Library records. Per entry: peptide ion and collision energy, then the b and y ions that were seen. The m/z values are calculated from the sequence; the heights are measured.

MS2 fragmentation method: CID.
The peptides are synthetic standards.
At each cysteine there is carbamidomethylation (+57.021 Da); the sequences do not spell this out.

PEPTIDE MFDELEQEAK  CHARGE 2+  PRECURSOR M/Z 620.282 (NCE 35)
(218.150 0.050) = y2
(279.116 0.170) = b2
(347.193 0.050) = y3
(394.143 0.120) = b3
(475.251 0.160) = y4
(481.227 0.010) = y8(2+)
(523.186 0.120) = b4
(554.761 0.100) = y9(2+)
(604.294 0.350) = y5
(636.270 0.090) = b5
(717.378 0.270) = y6
(765.312 0.100) = b6
(846.420 0.190) = y7
(893.371 0.060) = b7
(961.447 1.000) = y8
(1022.414 0.070) = b8
(1093.451 0.120) = b9
(1108.516 0.190) = y9

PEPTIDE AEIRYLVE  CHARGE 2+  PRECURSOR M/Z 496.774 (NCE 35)
(148.060 0.190) = y1
(201.087 0.090) = b2
(247.129 0.340) = y2
(314.171 0.020) = b3
(360.213 0.030) = y3
(373.713 0.080) = b6(2+)
(396.734 0.020) = y6(2+)
(423.248 0.390) = b7(2+)
(461.256 0.020) = y7(2+)
(470.272 0.080) = b4
(523.276 0.040) = y4
(633.336 0.030) = b5
(679.377 0.070) = y5
(746.420 0.550) = b6
(792.461 0.180) = y6
(845.488 1.000) = b7

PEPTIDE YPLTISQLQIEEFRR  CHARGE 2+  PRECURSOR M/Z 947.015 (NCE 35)
(331.220 0.017) = y2
(374.207 0.121) = b3
(475.255 0.207) = b4
(478.288 0.569) = y3
(588.339 0.121) = b5
(607.331 0.569) = y4
(653.349 0.224) = y10(2+)
(675.371 0.103) = b6
(709.891 0.190) = y11(2+)
(736.374 0.155) = y5
(760.415 0.759) = y12(2+)
(803.430 0.241) = b7
(816.957 0.862) = y13(2+)
(849.458 0.155) = y6
(859.959 0.172) = b14(2+)
(865.483 0.845) = y14(2+)
(916.514 0.621) = b8
(977.516 0.103) = y7
(1044.572 0.224) = b9
(1090.600 0.224) = y8
(1157.656 0.103) = b10
(1218.659 0.155) = y9
(1286.699 0.172) = b11
(1305.691 0.431) = y10
(1415.742 0.241) = b12
(1418.775 0.138) = y11
(1519.823 0.190) = y12
(1562.810 0.034) = b13
(1632.907 0.052) = y13
(1718.911 1.000) = b14

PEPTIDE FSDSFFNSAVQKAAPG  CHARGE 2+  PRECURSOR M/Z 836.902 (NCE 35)
(244.129 0.020) = y3
(350.135 0.010) = b3
(443.261 0.030) = y5
(571.320 0.040) = y6
(584.235 0.010) = b5
(618.822 0.020) = y12(2+)
(662.338 0.020) = y13(2+)
(670.388 0.040) = y7
(679.822 0.020) = b12(2+)
(715.341 0.120) = b13(2+)
(719.852 0.030) = y14(2+)
(731.304 0.030) = b6
(741.425 0.220) = y8
(750.859 0.860) = b14(2+)
(763.368 0.180) = y15(2+)
(799.386 0.050) = b15(2+)
(828.457 0.060) = y9
(932.378 0.020) = b8
(942.500 0.050) = y10
(1003.416 0.020) = b9
(1089.569 0.020) = y11
(1102.484 0.040) = b10
(1230.543 0.030) = b11
(1358.638 0.030) = b12
(1429.675 0.120) = b13
(1500.712 1.000) = b14
(1525.728 0.020) = y15

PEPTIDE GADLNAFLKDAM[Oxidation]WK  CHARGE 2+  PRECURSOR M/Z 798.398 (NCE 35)
(244.093 0.060) = b3
(333.192 0.220) = y2
(357.177 0.080) = b4
(454.239 0.060) = y7(2+)
(471.220 0.060) = b5
(480.228 0.140) = y3
(527.773 0.040) = y8(2+)
(542.257 0.160) = b6
(551.265 0.560) = y4
(558.788 0.040) = b11(2+)
(563.292 0.040) = y9(2+)
(620.313 0.220) = y10(2+)
(632.306 0.040) = b12(2+)
(666.292 0.600) = y5
(676.855 1.000) = y11(2+)
(689.325 0.320) = b7
(725.345 0.360) = b13(2+)
(734.369 0.340) = y12(2+)
(769.887 0.700) = y13(2+)
(802.409 0.080) = b8
(907.471 0.480) = y7
(930.504 0.040) = b9
(1045.531 0.680) = b10
(1054.539 0.620) = y8
(1116.568 0.160) = b11
(1125.576 0.340) = y9
(1239.619 0.260) = y10
(1263.604 0.200) = b12
(1352.703 0.020) = y11
(1449.683 0.120) = b13
(1467.730 0.080) = y12

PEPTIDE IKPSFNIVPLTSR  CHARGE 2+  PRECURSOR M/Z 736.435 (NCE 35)
(242.186 0.060) = b2
(262.151 0.010) = y2
(498.797 0.010) = b9(2+)
(573.340 0.380) = b5
(615.846 1.000) = y11(2+)
(672.404 0.270) = y6
(679.893 0.110) = y12(2+)
(687.382 0.020) = b6
(785.488 0.070) = y7
(800.466 0.030) = b7
(899.535 0.220) = b8
(1046.599 0.060) = y9
(1133.631 0.040) = y10
(1230.684 0.900) = y11

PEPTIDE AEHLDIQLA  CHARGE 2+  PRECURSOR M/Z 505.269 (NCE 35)
(203.139 0.080) = y2
(331.198 0.020) = y3
(404.203 0.080) = b7(2+)
(405.229 0.020) = y7(2+)
(460.745 1.000) = b8(2+)
(566.257 0.020) = b5
(679.341 0.050) = b6
(807.400 0.270) = b7

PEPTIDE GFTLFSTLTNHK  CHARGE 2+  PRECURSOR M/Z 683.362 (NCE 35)
(205.097 0.020) = b2
(284.172 0.040) = y2
(306.145 0.260) = b3
(398.215 0.120) = y3
(419.229 0.100) = b4
(474.251 0.090) = y8(2+)
(499.262 0.330) = y4
(530.793 0.230) = y9(2+)
(566.297 0.120) = b5
(581.317 0.550) = y10(2+)
(612.346 0.190) = y5
(653.329 0.050) = b6
(654.851 0.040) = y11(2+)
(713.394 0.270) = y6
(754.377 0.010) = b7
(800.426 1.000) = y7
(867.461 0.040) = b8
(947.495 0.990) = y8
(968.509 0.040) = b9
(1060.579 0.180) = y9
(1161.626 0.060) = y10
(1219.611 0.070) = b11

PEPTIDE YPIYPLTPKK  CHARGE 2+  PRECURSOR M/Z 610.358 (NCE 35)
(261.123 0.140) = b2
(342.226 0.030) = y6(2+)
(372.261 0.150) = y3
(374.207 0.320) = b3
(423.758 0.050) = y7(2+)
(473.308 0.050) = y4
(480.300 0.050) = y8(2+)
(528.826 0.660) = y9(2+)
(537.271 0.340) = b4
(586.392 0.020) = y5
(683.445 1.000) = y6
(747.408 0.040) = b6
(846.508 0.760) = y7
(848.455 0.150) = b7
(959.592 0.440) = y8
(1056.645 0.050) = y9
(1073.603 0.180) = b9

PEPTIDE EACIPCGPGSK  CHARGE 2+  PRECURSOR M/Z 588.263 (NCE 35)
(351.666 0.020) = y7(2+)
(361.118 0.080) = b3
(445.241 0.020) = y5
(474.202 0.100) = b4
(488.223 0.070) = y9(2+)
(571.254 0.020) = b5
(605.271 0.010) = y6
(702.324 1.000) = y7
(815.408 0.060) = y8
(975.439 0.020) = y9

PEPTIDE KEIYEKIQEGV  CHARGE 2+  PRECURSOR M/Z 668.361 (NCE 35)
(258.145 0.211) = b2
(304.150 0.066) = y3
(332.171 0.026) = b5(2+)
(337.198 0.013) = y6(2+)
(371.229 0.408) = b3
(396.219 0.066) = b6(2+)
(401.719 0.013) = y7(2+)
(432.209 0.145) = y4
(452.761 0.092) = b7(2+)
(483.251 0.079) = y8(2+)
(516.790 0.224) = b8(2+)
(534.292 0.355) = b4
(539.793 0.079) = y9(2+)
(545.293 0.263) = y5
(581.311 0.540) = b9(2+)
(604.314 0.171) = y10(2+)
(609.822 0.342) = b10(2+)
(673.388 0.158) = y6
(791.430 0.447) = b6
(802.430 0.553) = y7
(904.514 0.631) = b7
(965.494 1.000) = y8
(1032.572 0.540) = b8
(1078.578 0.829) = y9
(1161.615 0.039) = b9
(1207.620 0.803) = y10
(1218.636 0.013) = b10

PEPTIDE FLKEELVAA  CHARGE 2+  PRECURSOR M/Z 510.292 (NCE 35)
(161.092 0.210) = y2
(260.160 0.040) = y3
(261.160 0.080) = b2
(373.245 0.030) = y4
(380.716 0.010) = b6(2+)
(389.255 0.040) = b3
(430.250 0.210) = b7(2+)
(465.768 1.000) = b8(2+)
(518.297 0.010) = b4
(631.330 0.010) = y6
(647.340 0.050) = b5
(759.425 0.220) = y7
(760.424 0.230) = b6
(859.492 0.870) = b7
(930.529 0.040) = b8

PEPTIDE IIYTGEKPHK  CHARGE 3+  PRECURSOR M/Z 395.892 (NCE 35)
(227.175 0.130) = b2
(390.239 0.060) = b3
(480.251 1.000) = y8(2+)
(536.793 0.150) = y9(2+)